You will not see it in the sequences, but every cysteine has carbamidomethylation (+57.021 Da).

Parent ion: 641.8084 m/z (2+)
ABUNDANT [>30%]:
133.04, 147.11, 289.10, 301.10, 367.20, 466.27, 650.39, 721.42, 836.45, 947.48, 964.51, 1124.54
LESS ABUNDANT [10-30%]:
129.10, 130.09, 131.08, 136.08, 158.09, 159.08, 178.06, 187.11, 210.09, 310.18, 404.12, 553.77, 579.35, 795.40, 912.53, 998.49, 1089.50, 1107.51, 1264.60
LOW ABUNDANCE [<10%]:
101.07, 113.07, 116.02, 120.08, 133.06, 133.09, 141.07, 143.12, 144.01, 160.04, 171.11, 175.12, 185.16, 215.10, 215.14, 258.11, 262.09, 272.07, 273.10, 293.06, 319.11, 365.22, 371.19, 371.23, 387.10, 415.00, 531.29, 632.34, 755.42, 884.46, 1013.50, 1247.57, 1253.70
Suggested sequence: GTCQDAAIVGYK, 99%
Mods: only the fixed ones
Molecular formula: C54H87N15O19S
Error: -0.1 ppm
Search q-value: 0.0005
Cleavage: one end was not made by the enzyme
Order not shown by the fragments: G1-T2
Ion assignments:
836.45,y8
367.20,y3
133.04,immonium C(cam)
466.27,y4
964.51,y9
1124.54,y10
721.42,y7
650.39,y6
301.10,b3-18
947.48,y9-17
289.10,CQ internal
147.11,y1
1107.51,y10-17
579.35,y5
159.08,b2
129.10,y1-18
131.08,a2
136.08,immonium Y
553.77,y10-18^2
310.18,y2
130.09,y1-17
404.12,CQD internal
141.07,b2-18
371.19,DAAI internal
258.11,DAA internal
319.11,b3
262.09,TC internal
101.07,immonium Q

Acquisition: The biological material was derived from Homo sapiens. Sample conditions: strain: U2OS; material: cell lysate pull-down (bound fraction); extract: nanotrap immunoprecipitation. Enzymatic digestion was performed using trypsin. Data acquired on Q Exactive HF. Note that fragments of known charge are reported as if singly charged.